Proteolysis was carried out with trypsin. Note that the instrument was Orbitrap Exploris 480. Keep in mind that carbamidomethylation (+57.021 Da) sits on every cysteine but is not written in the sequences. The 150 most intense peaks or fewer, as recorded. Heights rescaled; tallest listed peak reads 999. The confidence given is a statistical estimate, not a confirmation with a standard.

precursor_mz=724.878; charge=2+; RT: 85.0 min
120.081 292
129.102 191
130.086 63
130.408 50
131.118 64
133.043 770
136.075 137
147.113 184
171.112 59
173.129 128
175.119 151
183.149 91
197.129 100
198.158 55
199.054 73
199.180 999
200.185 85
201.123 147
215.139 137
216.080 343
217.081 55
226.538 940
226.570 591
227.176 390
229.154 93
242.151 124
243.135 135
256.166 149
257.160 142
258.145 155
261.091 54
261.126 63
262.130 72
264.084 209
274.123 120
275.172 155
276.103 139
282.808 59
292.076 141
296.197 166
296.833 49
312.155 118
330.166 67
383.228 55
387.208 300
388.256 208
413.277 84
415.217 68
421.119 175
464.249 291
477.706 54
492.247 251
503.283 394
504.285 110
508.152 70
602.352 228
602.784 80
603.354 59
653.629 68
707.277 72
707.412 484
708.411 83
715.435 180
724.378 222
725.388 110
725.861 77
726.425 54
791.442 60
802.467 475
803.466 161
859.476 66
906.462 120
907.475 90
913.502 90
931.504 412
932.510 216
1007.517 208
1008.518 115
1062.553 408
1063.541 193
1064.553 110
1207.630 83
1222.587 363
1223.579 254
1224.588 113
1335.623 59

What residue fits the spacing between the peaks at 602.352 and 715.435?
Difference 113.083, in line with leucine or isoleucine (L/I) (residue mass 113.084).

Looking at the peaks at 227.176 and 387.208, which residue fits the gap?
A gap of 160.032 fits cysteine (C) with carbamidomethylation, residue mass 160.031.

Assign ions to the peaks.
199.180 → a2+
133.043 → imm. C(cam)
802.467 → y7+
931.504 → y8+
1062.553 → y9+
503.283 → y4+
227.176 → b2+
1222.587 → y10+
387.208 → b3+
602.352 → y5+
932.510 → y8+ 13C
388.256 → y3+
129.102 → y1-H2O+
147.113 → y1+
715.435 → y6+
421.119 → internal CME
803.466 → y7+ 13C
275.172 → y2+
258.145 → y2-NH3+
257.160 → y2-H2O+
312.155 → internal ESL-H2O
504.285 → y4+ 13C
913.502 → y8-H2O+
200.185 → a2+ 13C
602.784 → y10-H2O++
508.152 → internal CMES
415.217 → internal SLVD
330.166 → internal ESL
130.086 → y1-NH3+
603.354 → y5+ 13C

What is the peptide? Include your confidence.
LLCMESLVDLQK
Confidence in the match: very high, 99%

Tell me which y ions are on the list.
y1, y2, y3, y4, y5, y6, y7, y8, y9 and y10.

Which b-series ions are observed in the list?
b2 and b3.

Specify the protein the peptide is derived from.
Replicative DNA helicase (dnaB, A0ABX5QTN9), residues 250 to 261.